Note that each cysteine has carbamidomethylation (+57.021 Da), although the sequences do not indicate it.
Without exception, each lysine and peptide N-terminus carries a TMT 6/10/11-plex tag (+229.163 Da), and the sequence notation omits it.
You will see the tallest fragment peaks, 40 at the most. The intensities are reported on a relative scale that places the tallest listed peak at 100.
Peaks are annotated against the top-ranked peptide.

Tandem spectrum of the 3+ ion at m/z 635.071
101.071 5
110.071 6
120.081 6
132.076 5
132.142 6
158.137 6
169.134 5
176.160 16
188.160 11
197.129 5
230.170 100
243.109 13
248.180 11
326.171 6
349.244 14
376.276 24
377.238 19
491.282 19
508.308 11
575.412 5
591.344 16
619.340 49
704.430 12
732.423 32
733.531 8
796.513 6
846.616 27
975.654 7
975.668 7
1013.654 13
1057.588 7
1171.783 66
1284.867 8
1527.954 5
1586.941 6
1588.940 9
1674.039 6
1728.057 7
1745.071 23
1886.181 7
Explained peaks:
immonium Q 101.071
immonium F 120.081
int(PV-CO) 169.134
int(PV) 197.129
whole tag 230.170
int(NQ) 243.109
int(PVE) 326.171
a1 349.244
y1 376.276
b1 377.238
b2 491.282
a3 591.344
b3 619.340
a4 704.430
b4 732.423
y2 733.531
int(PVELK) 796.513
y3 846.616
y4 975.654
b7 1057.588
y6 1171.783
y7 1284.867
Best match: FNQLPVELKK
Chance of being right: 99%
Mods: only the fixed ones | Monoisotopic mass: 1902.1911 Da | Bonds covered: 8 of 9 | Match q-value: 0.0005 | Species: Homo sapiens | Measured neutral mass: 1902.191 Da | Order taken from the database: P5-V6

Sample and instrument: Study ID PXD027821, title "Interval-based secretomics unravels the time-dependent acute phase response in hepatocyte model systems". The sample material stems from Homo sapiens. The sample: material: secretome (cell culture supernatant). Digest: trypsin. MS used: Q Exactive.